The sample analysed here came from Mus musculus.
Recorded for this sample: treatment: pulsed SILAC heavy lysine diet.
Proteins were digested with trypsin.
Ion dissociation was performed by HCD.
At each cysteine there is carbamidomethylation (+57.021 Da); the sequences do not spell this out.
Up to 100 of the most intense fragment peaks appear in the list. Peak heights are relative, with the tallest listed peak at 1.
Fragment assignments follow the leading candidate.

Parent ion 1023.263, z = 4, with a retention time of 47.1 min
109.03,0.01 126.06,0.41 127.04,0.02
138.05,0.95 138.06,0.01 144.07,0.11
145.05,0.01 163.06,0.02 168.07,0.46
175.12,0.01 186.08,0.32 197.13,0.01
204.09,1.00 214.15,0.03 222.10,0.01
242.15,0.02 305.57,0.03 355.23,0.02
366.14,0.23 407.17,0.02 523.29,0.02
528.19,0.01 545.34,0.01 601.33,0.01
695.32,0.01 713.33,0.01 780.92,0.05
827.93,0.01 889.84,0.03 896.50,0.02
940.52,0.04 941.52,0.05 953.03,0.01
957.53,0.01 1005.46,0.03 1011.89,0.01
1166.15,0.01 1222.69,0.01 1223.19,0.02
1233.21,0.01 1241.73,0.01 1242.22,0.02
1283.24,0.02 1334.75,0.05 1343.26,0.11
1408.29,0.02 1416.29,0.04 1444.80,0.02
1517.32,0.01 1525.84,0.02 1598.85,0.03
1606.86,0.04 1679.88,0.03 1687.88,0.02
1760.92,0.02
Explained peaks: nothing assigned
Proposed peptides: unknown